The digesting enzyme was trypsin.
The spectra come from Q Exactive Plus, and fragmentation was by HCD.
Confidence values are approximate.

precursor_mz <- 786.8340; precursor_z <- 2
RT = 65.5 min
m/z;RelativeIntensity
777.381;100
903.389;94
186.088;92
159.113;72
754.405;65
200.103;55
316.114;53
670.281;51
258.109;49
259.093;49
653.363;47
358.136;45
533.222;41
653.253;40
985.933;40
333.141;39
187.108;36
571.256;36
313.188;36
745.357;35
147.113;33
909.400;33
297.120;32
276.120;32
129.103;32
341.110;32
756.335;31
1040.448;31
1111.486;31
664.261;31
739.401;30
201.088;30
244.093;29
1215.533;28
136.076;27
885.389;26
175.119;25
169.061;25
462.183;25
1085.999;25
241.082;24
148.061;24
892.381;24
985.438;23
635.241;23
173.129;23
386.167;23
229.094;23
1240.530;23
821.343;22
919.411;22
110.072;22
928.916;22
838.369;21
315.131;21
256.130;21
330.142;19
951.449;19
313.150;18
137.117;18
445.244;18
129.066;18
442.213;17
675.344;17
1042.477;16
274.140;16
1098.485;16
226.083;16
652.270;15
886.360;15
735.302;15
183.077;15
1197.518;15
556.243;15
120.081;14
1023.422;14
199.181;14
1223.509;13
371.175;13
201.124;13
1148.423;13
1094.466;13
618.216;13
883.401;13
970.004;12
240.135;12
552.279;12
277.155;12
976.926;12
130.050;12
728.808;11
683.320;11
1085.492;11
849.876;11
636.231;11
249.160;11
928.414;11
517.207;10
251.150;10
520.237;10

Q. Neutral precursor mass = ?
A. It comes to 1571.653 Da, via (m/z − 1.00728) × 2.

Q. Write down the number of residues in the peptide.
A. Length: 16 residues.

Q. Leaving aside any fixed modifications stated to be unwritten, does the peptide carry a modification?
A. Yes. To be listed: deamidation on Q13.

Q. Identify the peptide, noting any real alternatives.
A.
1. GGNEPTNPAAMAQ(deam)GQE - high, 99%

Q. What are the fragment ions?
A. y9 (903.389), y3-NH3 (316.114), b7 (670.281), y2-H2O (258.109), y2-NH3 (259.093), b4 (358.136), y5 (533.222), b7-NH3 (653.253), y3 (333.141), internal PAAMAQ(deam) (571.256), b10 (909.400), y2 (276.120), b4-NH3 (341.110), b11 (1040.448), b12 (1111.486), y6 (664.261), y12 (1215.533), y4 (462.183), y1 (148.061), b10-NH3 (892.381), internal AQ(deam)GQ (386.167), b3 (229.094), b13 (1240.530), b9-NH3 (821.343), b9 (838.369), y3-H2O (315.131), a4 (330.142), internal PTN (313.150), internal PAAMA (442.213), b7-H2O (652.270), y9-NH3 (886.360), y7 (735.302), y12-H2O (1197.518), b6 (556.243), b11-NH3 (1023.422), b13-NH3 (1223.509), internal PAAM (371.175), b12-NH3 (1094.466), internal PAA (240.135), internal PTNPAA (552.279), y1-H2O (130.050)

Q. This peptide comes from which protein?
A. T-complex protein 1 subunit gamma (CCT3, P48605), residues 529 to 544.